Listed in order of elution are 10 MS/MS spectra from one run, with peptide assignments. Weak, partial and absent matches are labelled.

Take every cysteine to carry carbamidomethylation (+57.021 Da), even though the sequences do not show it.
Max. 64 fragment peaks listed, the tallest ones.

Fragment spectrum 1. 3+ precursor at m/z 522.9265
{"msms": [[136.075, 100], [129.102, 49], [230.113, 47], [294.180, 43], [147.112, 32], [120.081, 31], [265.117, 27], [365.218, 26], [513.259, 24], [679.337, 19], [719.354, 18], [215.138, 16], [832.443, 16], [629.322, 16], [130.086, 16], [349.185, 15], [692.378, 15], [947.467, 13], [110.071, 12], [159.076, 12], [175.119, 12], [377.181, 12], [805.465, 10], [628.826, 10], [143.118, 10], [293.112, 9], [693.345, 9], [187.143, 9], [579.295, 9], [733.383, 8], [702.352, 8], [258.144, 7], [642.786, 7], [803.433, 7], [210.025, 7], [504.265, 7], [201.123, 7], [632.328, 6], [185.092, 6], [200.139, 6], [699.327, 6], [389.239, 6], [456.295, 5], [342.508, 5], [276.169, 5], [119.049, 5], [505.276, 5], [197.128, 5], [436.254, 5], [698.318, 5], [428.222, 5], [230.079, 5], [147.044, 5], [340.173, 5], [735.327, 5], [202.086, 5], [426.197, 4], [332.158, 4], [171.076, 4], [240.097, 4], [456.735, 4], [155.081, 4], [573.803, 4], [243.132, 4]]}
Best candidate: YEQAKN[+0.9840]ISQDLEK
Confidence: 99%
Interpreted peaks: 147.11 is y1+, 389.24 is y3+, 504.27 is y4+, 632.33 is y5+, 719.35 is y6+, 832.44 is y7+, 947.47 is y8+, 573.80 is y10++, 702.35 is y12++, 293.11 is b2+, 735.33 is b6+, 129.10 is y1-H2O+, 130.09 is y1-NH3+, 258.14 is y2-H2O+, 628.83 is y11-H2O++, 629.32 is y11-NH3++, 693.35 is y12-H2O++, 265.12 is a2+, 136.08 is Y immonium

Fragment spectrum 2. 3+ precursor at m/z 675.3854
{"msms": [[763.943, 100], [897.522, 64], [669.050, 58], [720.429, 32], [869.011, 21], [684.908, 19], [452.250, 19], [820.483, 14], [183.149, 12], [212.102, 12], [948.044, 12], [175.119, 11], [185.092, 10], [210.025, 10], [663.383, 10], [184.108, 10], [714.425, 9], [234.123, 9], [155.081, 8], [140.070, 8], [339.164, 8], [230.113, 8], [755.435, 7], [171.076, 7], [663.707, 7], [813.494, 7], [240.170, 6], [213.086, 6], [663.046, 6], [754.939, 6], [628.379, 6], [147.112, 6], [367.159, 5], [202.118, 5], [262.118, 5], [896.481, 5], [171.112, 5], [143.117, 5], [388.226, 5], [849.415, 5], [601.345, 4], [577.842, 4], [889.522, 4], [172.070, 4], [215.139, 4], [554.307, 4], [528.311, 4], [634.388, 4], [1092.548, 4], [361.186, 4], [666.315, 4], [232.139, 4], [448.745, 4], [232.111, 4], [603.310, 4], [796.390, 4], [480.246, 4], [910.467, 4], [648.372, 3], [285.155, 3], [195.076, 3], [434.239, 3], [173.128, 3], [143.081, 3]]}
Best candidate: QTGPISATLVMTRPIKGPR selected as M+1
Confidence: 90%
Interpreted peaks: 175.12 is y1+, 528.31 is y9++, 577.84 is y10++, 634.39 is y11++, 684.91 is y12++, 720.43 is y13++, 763.94 is y14++, 820.48 is y15++, 869.01 is y16++, 897.52 is y17++, 948.04 is y18++, 230.11 is b2+, 754.94 is y14-H2O++, 755.44 is y14-NH3++, 212.10 is b2-H2O+, 213.09 is b2-NH3+, 367.16 is b4-NH3+, 480.25 is b5-NH3+, 202.12 is a2+, 669.05 is p-H2O+++, 155.08 is GP internal, 215.14 is TL internal

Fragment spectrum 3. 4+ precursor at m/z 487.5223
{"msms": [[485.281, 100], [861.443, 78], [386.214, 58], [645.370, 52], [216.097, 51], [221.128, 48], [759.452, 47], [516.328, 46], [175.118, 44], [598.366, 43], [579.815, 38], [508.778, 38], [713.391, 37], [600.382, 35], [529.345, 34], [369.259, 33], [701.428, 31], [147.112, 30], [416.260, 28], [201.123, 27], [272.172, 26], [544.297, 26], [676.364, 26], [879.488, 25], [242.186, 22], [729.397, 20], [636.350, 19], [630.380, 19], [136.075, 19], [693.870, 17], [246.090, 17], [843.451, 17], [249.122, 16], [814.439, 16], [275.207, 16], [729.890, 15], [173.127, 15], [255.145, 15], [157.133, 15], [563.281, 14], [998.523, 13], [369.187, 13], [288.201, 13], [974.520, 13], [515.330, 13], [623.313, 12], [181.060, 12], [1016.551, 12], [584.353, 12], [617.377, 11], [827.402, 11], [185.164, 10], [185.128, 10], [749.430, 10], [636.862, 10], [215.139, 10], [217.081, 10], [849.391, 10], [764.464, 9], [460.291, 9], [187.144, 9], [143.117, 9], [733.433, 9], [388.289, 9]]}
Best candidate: LKTFADLAAHN[+0.9840]QTFLKK
Confidence: 95%
Interpreted peaks: 147.11 is y1+, 275.21 is y2+, 388.29 is y3+, 764.46 is y6+, 879.49 is y7+, 1016.55 is y8+, 508.78 is y8++, 544.30 is y9++, 579.82 is y10++, 693.87 is y12++, 242.19 is b2+, 676.36 is b6+, 843.45 is b8-NH3+

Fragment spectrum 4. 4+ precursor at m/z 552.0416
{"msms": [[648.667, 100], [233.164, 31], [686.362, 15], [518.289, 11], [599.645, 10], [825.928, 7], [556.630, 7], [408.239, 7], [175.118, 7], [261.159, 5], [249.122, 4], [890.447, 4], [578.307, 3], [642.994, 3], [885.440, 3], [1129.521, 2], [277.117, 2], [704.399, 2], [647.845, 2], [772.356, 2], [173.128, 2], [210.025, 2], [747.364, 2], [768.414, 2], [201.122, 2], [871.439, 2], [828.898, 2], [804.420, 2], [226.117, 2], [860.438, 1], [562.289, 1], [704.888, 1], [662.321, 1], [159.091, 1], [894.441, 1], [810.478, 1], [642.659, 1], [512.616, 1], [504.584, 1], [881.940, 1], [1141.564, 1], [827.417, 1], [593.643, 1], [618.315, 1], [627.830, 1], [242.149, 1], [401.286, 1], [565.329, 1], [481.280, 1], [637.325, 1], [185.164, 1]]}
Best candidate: FIFEDQIRPQDREELLR selected as M+1
Confidence: 90%
Interpreted peaks: 175.12 is y1+, 401.29 is y3+, 408.24 is y6++, 578.31 is y9++, 518.29 is y12+++, 556.63 is y13+++, 599.65 is y14+++, 648.67 is y15+++, 686.36 is y16+++, 261.16 is b2+, 647.85 is y10-NH3++, 768.41 is y12-NH3++, 825.93 is y13-NH3++, 890.45 is y14-NH3++, 233.16 is a2+, 226.12 is PQ internal, 242.15 is QI internal, 249.12 is FE-CO internal, 277.12 is FE internal

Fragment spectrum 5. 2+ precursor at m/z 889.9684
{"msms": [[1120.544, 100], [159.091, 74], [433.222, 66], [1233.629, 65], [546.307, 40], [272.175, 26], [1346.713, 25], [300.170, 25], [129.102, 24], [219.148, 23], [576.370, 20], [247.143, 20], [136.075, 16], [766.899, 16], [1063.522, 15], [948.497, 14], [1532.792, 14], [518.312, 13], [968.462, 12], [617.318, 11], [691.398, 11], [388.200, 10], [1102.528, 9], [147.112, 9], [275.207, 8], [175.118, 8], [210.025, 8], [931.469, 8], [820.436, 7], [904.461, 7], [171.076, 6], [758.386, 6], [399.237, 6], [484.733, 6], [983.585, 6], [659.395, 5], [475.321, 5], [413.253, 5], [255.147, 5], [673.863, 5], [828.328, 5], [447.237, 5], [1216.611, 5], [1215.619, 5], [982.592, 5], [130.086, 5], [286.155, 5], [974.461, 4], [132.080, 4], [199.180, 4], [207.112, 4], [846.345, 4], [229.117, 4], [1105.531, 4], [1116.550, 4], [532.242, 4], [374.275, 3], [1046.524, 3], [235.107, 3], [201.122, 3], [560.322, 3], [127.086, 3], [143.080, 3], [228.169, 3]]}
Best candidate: FVWLIGDQEDTTVKK
Confidence: 99%
Interpreted peaks: 147.11 is y1+, 275.21 is y2+, 374.28 is y3+, 475.32 is y4+, 576.37 is y5+, 691.40 is y6+, 820.44 is y7+, 948.50 is y8+, 1063.52 is y9+, 1120.54 is y10+, 1233.63 is y11+, 617.32 is y11++, 1346.71 is y12+, 673.86 is y12++, 1532.79 is y13+, 766.90 is y13++, 247.14 is b2+, 433.22 is b3+, 546.31 is b4+, 659.40 is b5+, 129.10 is y1-H2O+, 130.09 is y1-NH3+, 931.47 is y8-NH3+, 1102.53 is y10-H2O+, 1215.62 is y11-H2O+, 1216.61 is y11-NH3+, 758.39 is y13-NH3++, 219.15 is a2+, 518.31 is a4+, 201.12 is TV internal, 228.17 is VK internal, 272.18 is WL-CO internal, 286.16 is VW internal, 300.17 is WL internal, 399.24 is VWL internal, 413.25 is WLI internal, 159.09 is W immonium

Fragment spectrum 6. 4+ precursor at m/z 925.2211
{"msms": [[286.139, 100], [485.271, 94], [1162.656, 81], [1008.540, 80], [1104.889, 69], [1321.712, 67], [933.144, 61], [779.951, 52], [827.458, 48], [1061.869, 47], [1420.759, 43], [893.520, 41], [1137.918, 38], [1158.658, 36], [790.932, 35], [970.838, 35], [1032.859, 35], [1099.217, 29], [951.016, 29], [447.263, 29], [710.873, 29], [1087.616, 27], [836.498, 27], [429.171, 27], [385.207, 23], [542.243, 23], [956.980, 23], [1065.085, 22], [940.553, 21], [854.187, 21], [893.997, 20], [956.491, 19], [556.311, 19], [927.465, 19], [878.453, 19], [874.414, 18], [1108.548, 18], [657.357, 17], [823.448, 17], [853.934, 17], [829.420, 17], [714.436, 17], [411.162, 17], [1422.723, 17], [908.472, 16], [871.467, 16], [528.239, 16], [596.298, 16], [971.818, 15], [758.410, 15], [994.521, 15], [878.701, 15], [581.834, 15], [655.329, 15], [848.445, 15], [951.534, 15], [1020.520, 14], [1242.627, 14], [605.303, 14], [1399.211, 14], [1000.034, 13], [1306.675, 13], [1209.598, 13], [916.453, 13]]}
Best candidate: ADVVESWIGEKENSLKTDDYGRDLSSVQTLLTK selected as M+1
Confidence: 85%
Lower-ranked matches: other, probability 15%
Interpreted peaks: 790.93 is y14++, 848.45 is y15++, 956.49 is y17++, 1020.52 is y18++, 1399.21 is y25++, 933.14 is y25+++, 970.84 is y26+++, 1032.86 is y27+++, 1061.87 is y28+++, 1104.89 is y29+++, 1137.92 is y30+++, 878.45 is y31++++, 286.14 is b3+, 385.21 is b4+, 878.70 is y31++++ isotope

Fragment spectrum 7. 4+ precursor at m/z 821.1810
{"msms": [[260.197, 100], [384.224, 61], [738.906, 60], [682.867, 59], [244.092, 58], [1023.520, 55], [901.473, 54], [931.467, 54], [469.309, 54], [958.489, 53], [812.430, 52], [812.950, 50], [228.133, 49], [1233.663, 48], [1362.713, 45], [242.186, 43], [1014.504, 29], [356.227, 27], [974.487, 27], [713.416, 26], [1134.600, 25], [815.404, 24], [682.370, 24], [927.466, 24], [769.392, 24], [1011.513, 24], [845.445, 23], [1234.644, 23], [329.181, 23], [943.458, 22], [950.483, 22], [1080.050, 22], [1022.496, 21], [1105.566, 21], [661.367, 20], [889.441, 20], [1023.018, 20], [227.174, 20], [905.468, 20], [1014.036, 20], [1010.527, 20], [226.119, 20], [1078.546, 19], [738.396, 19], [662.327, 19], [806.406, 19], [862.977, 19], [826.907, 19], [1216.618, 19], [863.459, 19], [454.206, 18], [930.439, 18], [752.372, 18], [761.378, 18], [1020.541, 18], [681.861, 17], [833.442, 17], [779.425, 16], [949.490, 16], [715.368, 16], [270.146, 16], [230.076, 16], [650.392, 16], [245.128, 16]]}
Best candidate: LKNIPTVNENLENYYLEVNQLEKFDIK selected as M+1
Confidence: 80%
Lower-ranked matches: LKNIPTVNEN[+0.9840]LENYYLEVNQLEKFDIK, probability 5%; other, probability 15%
Interpreted peaks (best match): 260.20 is y2+, 650.39 is y5+, 779.43 is y6+, 1134.60 is y9+, 1233.66 is y10+, 1362.71 is y11+, 681.86 is y11++, 738.40 is y12++, 901.47 is y14++, 958.49 is y15++, 1023.02 is y16++, 242.19 is b2+, 356.23 is b3+, 469.31 is b4+, 949.49 is y15-H2O++, 1014.50 is y16-NH3++, 1023.52 is y16++ isotope

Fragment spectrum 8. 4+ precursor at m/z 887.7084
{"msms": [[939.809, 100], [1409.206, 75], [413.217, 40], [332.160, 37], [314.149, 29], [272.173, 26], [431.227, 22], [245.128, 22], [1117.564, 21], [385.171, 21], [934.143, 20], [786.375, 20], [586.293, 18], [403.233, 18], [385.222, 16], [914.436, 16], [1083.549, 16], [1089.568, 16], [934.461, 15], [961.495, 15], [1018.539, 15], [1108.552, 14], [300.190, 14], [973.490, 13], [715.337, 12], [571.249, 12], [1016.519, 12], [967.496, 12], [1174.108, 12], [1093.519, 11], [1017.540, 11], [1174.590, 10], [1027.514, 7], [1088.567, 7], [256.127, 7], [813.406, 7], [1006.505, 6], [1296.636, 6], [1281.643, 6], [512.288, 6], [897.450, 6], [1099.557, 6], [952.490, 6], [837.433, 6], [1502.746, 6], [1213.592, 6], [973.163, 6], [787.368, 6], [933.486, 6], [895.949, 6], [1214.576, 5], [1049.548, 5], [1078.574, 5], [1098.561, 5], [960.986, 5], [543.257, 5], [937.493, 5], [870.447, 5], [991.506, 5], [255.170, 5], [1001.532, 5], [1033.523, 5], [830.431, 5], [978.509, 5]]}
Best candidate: TVVPFSVPGTSQLGQQLSEHLKDALQAEGQEPR selected as M+1
Confidence: 90%
Interpreted peaks: 272.17 is y2+, 586.29 is y5+, 715.34 is y6+, 786.38 is y7+, 914.44 is y8+, 1027.51 is y9+, 1098.56 is y10+, 1213.59 is y11+, 960.99 is y17++, 1117.56 is y20++, 1174.11 is y21++, 1281.64 is y23++, 1409.21 is y26++, 939.81 is y26+++, 837.43 is y31++++, 300.19 is b3+, 1049.55 is b30+++, 385.17 is y7-NH3++, 895.95 is y16-NH3++, 952.49 is y17-NH3++, 1016.52 is y18-NH3++, 1108.55 is y20-H2O++, 245.13 is PF internal, 314.15 is GQQ internal, 332.16 is PFS internal, 431.23 is VPFS internal, 961.50 is y17++ isotope, 1099.56 is y10+ isotope

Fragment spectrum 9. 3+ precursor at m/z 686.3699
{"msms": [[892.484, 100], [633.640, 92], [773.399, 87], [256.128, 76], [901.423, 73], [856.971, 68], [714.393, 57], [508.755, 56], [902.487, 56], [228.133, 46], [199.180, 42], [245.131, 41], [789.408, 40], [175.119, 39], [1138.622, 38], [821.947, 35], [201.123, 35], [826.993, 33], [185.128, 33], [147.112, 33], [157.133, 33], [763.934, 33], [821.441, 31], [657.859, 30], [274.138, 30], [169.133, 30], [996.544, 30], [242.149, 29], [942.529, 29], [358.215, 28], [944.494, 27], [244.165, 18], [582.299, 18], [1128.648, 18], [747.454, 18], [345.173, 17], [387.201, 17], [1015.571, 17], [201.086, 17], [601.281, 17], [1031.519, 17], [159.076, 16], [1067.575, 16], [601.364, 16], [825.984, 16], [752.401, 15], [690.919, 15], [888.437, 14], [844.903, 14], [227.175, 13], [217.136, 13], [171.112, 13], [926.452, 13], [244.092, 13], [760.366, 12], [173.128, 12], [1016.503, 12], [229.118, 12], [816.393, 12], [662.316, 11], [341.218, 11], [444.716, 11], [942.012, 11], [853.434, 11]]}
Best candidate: SSVAADVISLLLN[+0.9840]GDGGVGRR
Confidence: 99%
Interpreted peaks: 175.12 is y1+, 601.36 is y6+, 773.40 is y8+, 387.20 is y8++, 888.44 is y9+, 444.72 is y9++, 657.86 is y13++, 714.39 is y14++, 763.93 is y15++, 821.44 is y16++, 856.97 is y17++, 892.48 is y18++, 274.14 is b3+, 345.17 is b4+, 942.01 is b20++, 256.13 is b3-H2O+, 242.15 is VAA internal, 821.95 is y16++ isotope

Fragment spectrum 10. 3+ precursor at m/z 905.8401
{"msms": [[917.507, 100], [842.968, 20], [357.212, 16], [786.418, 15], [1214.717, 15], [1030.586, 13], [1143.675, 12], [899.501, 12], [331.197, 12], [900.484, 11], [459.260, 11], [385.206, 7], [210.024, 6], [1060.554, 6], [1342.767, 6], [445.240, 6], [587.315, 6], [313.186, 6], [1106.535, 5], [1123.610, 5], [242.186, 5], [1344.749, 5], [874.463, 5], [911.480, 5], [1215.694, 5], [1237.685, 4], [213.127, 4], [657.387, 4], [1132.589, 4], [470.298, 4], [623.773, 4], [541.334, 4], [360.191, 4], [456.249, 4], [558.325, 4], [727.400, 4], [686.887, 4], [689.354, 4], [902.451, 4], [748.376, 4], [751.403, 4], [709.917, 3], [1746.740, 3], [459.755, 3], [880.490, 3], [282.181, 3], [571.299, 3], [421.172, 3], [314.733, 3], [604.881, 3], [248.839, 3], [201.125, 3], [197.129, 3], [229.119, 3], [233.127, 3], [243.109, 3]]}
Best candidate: LKDIAGEFKEQLQALIPYVLNPSK selected as M+1
Confidence: 90%
Interpreted peaks: 331.20 is y3+, 445.24 is y4+, 558.33 is y5+, 657.39 is y6+, 917.51 is y8+, 459.26 is y8++, 1030.59 is y9+, 1143.68 is y10+, 1214.72 is y11+, 1342.77 is y12+, 242.19 is b2+, 357.21 is b3+, 470.30 is b4+, 541.33 is b5+, 727.40 is b7+, 874.46 is b8+, 686.89 is b12++, 786.42 is b14++, 842.97 is b15++, 899.50 is b16++, 313.19 is y3-H2O+, 900.48 is y8-NH3+, 201.13 is DI-CO internal, 229.12 is DI internal, 360.19 is PYV internal, 587.32 is PYVLN internal

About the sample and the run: The sample analysed here came from Homo sapiens. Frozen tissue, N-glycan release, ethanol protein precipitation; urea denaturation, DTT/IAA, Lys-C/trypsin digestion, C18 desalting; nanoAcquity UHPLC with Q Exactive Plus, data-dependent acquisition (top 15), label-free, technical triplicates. Conditions of this sample: material: lung tissue; clinical group: lung adenocarcinoma tumor; method: nanoLC-MS/MS, Q Exactive Plus, data-dependent, label-free. The sample was digested using trypsin. Fragmentation type: HCD.